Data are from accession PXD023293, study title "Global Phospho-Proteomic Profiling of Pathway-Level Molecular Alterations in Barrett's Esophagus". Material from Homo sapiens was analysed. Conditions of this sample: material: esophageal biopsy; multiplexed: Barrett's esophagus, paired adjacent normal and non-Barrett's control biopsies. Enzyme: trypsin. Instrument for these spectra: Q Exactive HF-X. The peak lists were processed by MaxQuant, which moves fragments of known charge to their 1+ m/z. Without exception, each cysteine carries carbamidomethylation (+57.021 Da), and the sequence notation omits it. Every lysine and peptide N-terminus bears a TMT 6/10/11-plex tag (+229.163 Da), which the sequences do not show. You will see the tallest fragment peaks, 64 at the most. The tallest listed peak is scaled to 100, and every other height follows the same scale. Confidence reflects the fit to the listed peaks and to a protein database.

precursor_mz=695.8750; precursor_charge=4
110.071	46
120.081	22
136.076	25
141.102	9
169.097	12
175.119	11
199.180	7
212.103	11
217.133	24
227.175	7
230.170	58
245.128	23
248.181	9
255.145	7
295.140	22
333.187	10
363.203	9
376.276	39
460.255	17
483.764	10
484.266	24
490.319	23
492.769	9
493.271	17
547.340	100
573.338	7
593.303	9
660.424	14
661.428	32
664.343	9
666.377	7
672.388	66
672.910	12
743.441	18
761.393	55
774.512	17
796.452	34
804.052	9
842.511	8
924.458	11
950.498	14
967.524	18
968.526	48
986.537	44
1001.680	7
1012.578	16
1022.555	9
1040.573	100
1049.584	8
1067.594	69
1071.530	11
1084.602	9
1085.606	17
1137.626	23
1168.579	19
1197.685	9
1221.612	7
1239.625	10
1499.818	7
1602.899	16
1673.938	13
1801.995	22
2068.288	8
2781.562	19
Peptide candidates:
- QSHTLPFPPPPALPFYPASAYPR: almost certain
Chemical formula: C132[13C]4H195N30[15N]O32
Calculated monoisotopic mass: 2779.4689 Da
Share of listed intensity explained: 38%
Bond coverage: 11 of 22
Source protein: Constitutive coactivator of PPAR-gamma-like protein 1 (FAM120A, Q9NZB2)
Location: 851-873
Order not shown by the fragments: Q1-L5, P6-F7, P9-A12, S19-P22
Labelled peaks: 1040.573 (b(7)), 230.170 (intact tag), 761.393 (y(7)), 110.071 (imm. H), 796.452 (b(5)), 136.076 (imm. Y), 245.128 (y(4)-NH3²⁺), 1137.626 (b(8)), 120.081 (imm. F), 1168.579 (y(10)), 460.255 (PPPPA internal), 1012.578 (a(7)), 175.119 (y(1)), 924.458 (y(8)), 1071.530 (y(9)), 593.303 (y(5)), 363.203 (PPPA internal), 664.343 (y(6)), 1022.555 (b(7)-H2O), 1499.818 (b(12)), 573.338 (PPPPAL internal), 255.145 (y(2)-NH3)